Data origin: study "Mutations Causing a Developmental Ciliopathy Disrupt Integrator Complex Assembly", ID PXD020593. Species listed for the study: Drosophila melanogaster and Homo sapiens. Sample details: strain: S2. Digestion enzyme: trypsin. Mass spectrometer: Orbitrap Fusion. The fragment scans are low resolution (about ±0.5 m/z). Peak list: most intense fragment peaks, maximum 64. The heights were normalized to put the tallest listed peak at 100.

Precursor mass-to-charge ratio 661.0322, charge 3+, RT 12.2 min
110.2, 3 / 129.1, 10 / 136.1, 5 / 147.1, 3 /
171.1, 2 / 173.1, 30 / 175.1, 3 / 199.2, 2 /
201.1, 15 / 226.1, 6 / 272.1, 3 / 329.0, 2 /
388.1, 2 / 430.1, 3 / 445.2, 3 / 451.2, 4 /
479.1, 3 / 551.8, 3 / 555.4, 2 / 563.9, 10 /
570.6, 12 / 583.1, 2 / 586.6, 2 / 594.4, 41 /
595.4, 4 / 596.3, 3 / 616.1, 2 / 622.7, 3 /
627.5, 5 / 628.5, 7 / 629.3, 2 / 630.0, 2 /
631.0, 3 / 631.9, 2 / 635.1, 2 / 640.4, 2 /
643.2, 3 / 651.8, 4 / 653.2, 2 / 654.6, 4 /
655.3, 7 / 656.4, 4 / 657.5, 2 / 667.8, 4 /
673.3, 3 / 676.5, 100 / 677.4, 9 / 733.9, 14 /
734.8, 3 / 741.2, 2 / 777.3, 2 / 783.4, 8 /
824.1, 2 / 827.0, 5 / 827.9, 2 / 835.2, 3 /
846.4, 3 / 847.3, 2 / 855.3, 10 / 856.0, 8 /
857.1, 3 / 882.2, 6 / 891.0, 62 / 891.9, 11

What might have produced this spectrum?
1. TVAGSVDPKPVTRPATTGAR	99%

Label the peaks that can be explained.
173.1  a2
175.1  y1
201.1  b2
272.1  b3
563.9  y11 2+
594.4  y18 3+
673.3  y7
676.5  y13 2+
733.9  y14 2+
783.4  y15 2+
827.0  y16 2+
855.3  b9 or y17 2+
891.0  y18 2+

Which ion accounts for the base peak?
The peak at m/z 676.5 belongs to y13 2+, i.e. the last 13 residues (PKPVTRPATTGAR), charge 2+.

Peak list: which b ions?
b2 and b3.

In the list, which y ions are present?
y1, y7, y11, y13, y14, y15, y16 and y18.